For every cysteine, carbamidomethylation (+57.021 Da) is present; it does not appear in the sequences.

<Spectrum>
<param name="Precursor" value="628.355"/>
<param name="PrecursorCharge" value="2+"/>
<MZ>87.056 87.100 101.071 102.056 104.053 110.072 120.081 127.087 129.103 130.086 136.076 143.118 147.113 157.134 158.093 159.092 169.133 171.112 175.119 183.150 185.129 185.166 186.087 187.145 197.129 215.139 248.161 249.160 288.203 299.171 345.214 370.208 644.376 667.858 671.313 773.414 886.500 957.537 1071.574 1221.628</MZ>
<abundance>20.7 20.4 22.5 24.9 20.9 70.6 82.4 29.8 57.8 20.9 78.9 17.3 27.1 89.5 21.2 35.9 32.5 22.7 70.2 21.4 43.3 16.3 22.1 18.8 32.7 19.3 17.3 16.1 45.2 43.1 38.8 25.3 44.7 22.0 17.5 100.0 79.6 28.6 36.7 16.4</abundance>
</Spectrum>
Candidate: ALNALEAELGVR
Confidence in the match: 99%
Next best: none in contention
Elemental formula: C54H94N16O18
Protein: LysR family transcriptional regulator (HWQ14_17665, A0A7H8UHK0)
Protein positions: 35-46
Taxon: Enterobacter cloacae
Order not shown by the fragments: A1-L2, A7-V11
Assigned peaks: 175.119 (y1+), 644.376 (y6+), 773.414 (y7+), 886.500 (y8+), 957.537 (y9+), 1071.574 (y10+), 185.129 (b2+), 299.171 (b3+), 370.208 (b4+), 158.093 (y1-NH3+), 157.134 (a2+), 87.056 (immonium N), 102.056 (immonium E)

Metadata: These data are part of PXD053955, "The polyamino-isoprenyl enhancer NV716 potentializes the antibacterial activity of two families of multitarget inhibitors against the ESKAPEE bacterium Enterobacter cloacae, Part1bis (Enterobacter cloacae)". Biological source: Enterobacter cloacae. Sample details: strain: ATCC 23355; material: cell lysate; extract: streptavidin enrichment of click-labelled proteins. The digest was prepared with trypsin. For these measurements the instrument was Q Exactive Plus. Multiply charged fragments may be listed at their singly charged m/z, since the data were charge-deconvoluted.